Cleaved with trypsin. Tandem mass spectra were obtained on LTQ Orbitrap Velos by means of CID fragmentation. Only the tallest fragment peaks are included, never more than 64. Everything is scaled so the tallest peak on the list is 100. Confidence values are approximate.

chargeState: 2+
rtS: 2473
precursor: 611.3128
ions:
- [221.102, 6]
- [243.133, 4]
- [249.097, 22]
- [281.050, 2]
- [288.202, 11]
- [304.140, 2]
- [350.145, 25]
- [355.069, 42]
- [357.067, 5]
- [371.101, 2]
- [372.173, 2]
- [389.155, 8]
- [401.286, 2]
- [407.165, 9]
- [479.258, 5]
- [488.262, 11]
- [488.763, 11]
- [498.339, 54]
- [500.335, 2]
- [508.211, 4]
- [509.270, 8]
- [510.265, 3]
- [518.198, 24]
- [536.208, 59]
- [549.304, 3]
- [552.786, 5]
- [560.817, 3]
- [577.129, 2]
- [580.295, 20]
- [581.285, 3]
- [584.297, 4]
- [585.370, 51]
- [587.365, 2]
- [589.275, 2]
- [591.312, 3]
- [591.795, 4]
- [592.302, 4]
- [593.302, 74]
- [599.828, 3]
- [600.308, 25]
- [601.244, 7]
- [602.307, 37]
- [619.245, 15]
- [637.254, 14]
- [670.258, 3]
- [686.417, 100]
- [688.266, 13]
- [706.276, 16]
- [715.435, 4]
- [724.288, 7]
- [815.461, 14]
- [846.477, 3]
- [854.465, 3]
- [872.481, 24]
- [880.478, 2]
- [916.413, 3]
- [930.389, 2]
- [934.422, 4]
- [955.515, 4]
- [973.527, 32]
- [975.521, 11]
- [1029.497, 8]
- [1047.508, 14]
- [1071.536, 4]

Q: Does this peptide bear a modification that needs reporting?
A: Yes - cyclisation to pyroglutamate on the N-terminus.

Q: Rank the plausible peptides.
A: {"(-17.03)-QHTGETSPIIR": "99%"}

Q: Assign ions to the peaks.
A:
288.20 y2 +IR
401.29 y3 +I
498.34 y4 +P
585.37 y5 +S
686.42 y6 +T
815.46 y7 +E
872.48 y8 +G
973.53 y9 +T
249.10 b2 +(-17.03)-QH
350.15 b3 +T
407.17 b4 +G
536.21 b5 +E
637.25 b6 +T
724.29 b7 +S
934.42 b9 +PI
1047.51 b10 +I
854.47 y8-H2O
955.52 y9-H2O
389.16 b4-H2O
518.20 b5-H2O
619.25 b6-H2O
706.28 b7-H2O
916.41 b9-H2O
1029.50 b10-H2O
221.10 a2
508.21 a5
602.31 prec-H2O++

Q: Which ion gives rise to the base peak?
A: m/z 686.417 is assigned as y6, that is, the last 6 residues (TSPIIR), charge 1+.

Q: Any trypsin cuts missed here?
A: No, none.